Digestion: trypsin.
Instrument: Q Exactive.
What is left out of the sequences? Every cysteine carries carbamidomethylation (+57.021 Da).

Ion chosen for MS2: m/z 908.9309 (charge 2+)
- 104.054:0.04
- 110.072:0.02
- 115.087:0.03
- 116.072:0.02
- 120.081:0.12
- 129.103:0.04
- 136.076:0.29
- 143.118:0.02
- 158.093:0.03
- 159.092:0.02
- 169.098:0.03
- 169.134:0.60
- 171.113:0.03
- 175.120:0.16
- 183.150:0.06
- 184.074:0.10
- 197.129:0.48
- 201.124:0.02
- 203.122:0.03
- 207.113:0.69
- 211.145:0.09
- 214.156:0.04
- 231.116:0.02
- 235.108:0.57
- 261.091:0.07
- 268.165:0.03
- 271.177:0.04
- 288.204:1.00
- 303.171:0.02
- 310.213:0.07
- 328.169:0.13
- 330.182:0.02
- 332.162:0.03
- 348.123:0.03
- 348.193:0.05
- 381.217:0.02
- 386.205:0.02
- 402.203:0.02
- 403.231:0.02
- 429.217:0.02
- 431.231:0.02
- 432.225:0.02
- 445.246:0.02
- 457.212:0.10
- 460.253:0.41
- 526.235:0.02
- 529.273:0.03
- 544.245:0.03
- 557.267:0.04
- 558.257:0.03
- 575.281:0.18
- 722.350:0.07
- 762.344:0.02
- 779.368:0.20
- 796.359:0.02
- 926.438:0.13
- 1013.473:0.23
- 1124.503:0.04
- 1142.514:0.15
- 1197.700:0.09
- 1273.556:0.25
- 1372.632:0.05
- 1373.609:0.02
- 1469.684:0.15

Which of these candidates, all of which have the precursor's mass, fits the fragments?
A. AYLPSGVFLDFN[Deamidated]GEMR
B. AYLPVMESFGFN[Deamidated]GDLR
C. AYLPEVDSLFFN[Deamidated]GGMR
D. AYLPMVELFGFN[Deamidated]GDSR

B.

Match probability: 99%
Assigned peaks: 288.204 -> y2 | 207.113 -> a2 | 169.134 -> int. PV-CO | 235.108 -> b2 | 197.129 -> int. PV | 460.253 -> y4 | 136.076 -> imm(Y) | 1273.556 -> y11 | 1013.473 -> y9 | 779.368 -> y7 | 575.281 -> y5 | 175.120 -> y1 | 1142.514 -> y10 | 1469.684 -> y13 | 926.438 -> y8 | 328.169 -> int. PVM | 120.081 -> imm(F) | 457.212 -> int. PVME | 211.145 -> int. LP | 310.213 -> int. LPV | 722.350 -> y6 | 261.091 -> int. ME | 183.150 -> int. LP-CO | 1372.632 -> y12 | 348.193 -> b3 | 271.177 -> y2-NH3 | 104.054 -> imm(M) | 557.267 -> y5-H2O | 1124.503 -> y10-H2O | 348.123 -> int. MES | 544.245 -> int. PVMES | 558.257 -> y5-NH3 | 158.093 -> y1-NH3 | 203.122 -> int. VM-CO | 403.231 -> y3 | 330.182 -> b3-H2O | 445.246 -> b4 | 762.344 -> y7-NH3 | 231.116 -> int. VM | 386.205 -> y3-NH3